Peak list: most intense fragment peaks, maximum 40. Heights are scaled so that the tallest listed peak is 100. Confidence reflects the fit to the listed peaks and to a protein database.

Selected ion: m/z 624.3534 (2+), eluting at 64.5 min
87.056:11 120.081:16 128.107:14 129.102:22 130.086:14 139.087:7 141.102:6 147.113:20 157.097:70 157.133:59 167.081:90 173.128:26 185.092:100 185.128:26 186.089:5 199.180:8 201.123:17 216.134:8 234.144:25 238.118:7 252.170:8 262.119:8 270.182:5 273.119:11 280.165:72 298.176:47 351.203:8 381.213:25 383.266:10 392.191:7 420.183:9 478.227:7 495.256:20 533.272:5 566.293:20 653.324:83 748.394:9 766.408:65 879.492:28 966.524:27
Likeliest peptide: IAPSILSANFSK - confident, 99%
Modifications: none
Theoretical neutral mass: 1246.6921 Da
Mass error: +0.1 ppm
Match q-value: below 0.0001
From protein: Ribulose-phosphate 3-epimerase (rpe, A0A0B6AJE1)
Taxon: Priestia megaterium
Measured neutral mass: 1246.692 Da
Order not fixed by the main ion series: I1-A2
Ions assigned: 87.056 [N immonium] | 120.081 [F immonium] | 129.102 [y1-H2O] | 130.086 [y1-NH3] | 147.113 [y1] | 157.097 [int(PS-CO)] | 157.133 [a2] | 167.081 [int(PS-H2O)] | 173.128 [int(SI-CO)] | 185.092 [int(PS)] | 185.128 [b2] | 186.089 [int(AN)] | 201.123 [int(SI)] | 216.134 [y2-H2O] | 234.144 [y2] | 262.119 [int(NF)] | 273.119 [int(SAN)] | 280.165 [int(PSI-H2O)] | 298.176 [int(PSI)] | 351.203 [b4-H2O] | 381.213 [y3] | 478.227 [y4-NH3] | 495.256 [y4] | 566.293 [y5] | 653.324 [y6] | 748.394 [y7-H2O] | 766.408 [y7] | 879.492 [y8] | 966.524 [y9]

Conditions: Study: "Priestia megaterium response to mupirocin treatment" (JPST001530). Derived from Priestia megaterium NBRC 15308 = ATCC 14581. Conditions of this sample: strain: NBRC 15308 (ATCC 14581). Digested with trypsin. Data were collected on Q Exactive.